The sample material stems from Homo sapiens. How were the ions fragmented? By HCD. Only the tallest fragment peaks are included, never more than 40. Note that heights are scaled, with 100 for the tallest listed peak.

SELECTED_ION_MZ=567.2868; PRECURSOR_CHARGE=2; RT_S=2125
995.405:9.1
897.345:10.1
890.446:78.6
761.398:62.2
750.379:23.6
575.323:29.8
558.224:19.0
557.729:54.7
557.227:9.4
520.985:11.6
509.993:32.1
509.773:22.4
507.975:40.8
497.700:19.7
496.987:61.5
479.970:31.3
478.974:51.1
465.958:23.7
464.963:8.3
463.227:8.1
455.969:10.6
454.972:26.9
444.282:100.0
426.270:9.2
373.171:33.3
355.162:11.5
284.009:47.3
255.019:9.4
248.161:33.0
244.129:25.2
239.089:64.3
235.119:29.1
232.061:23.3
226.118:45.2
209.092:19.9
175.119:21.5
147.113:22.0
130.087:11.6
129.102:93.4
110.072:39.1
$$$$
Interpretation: DKEWMPVTK
Assignment confidence: confident
Other possibilities: n/a
Chemical formula: C51H80N12O15S
Backbone bonds with an ion: 7 of 8
Protein: Small ribosomal subunit protein uS5 (RPS2, P15880)
Measured neutral mass: 1132.559 Da
Residues whose order the peaks leave open: P6-V7
Fragment assignments: 129.102 = y1-H2O, 130.087 = y1-NH3, 147.113 = y1, 226.118 = b2-H2O, 244.129 = b2, 248.161 = y2, 355.162 = b3-H2O, 373.171 = b3, 426.270 = y4-H2O, 444.282 = y4, 509.773 = y8++, 575.323 = y5, 761.398 = y6, 890.446 = y7